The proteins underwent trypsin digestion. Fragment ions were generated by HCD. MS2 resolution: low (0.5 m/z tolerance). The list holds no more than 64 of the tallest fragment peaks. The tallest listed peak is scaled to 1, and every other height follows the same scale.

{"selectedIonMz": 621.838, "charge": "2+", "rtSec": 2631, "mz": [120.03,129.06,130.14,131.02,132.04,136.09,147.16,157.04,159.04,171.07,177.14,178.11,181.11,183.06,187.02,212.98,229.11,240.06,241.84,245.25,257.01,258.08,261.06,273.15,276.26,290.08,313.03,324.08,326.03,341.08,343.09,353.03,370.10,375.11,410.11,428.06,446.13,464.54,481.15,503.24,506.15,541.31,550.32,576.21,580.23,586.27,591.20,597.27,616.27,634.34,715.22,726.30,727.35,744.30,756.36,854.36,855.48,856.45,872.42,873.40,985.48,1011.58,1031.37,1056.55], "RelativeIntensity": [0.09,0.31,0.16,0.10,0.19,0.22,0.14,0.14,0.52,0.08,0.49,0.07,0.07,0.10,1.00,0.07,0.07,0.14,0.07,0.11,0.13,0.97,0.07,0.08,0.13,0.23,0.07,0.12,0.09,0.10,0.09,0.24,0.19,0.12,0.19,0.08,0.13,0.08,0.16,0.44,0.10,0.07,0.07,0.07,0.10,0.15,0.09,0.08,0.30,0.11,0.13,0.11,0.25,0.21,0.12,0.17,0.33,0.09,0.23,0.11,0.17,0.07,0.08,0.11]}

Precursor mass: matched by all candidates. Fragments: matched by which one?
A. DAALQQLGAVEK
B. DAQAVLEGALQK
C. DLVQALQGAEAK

A, that is, DAALQQLGAVEK. Totals of matched b and y ions: 12 for A, 6 for B and 2 for C.

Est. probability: 0.99
Matched peaks: y1-H2O = 129.06 | y1 = 147.16 | a2 = 159.04 | b2 = 187.02 | b3-H2O = 240.06 | b3 = 258.08 | a4 = 343.09 | y3 = 375.11 | y4 = 446.13 | b5-H2O = 481.15 | y5 = 503.24 | y6 = 616.27 | y7-NH3 = 727.35 | y7 = 744.30 | y8 = 872.42 | y8 isotope = 873.40 | y9 = 985.48 | y10 = 1056.55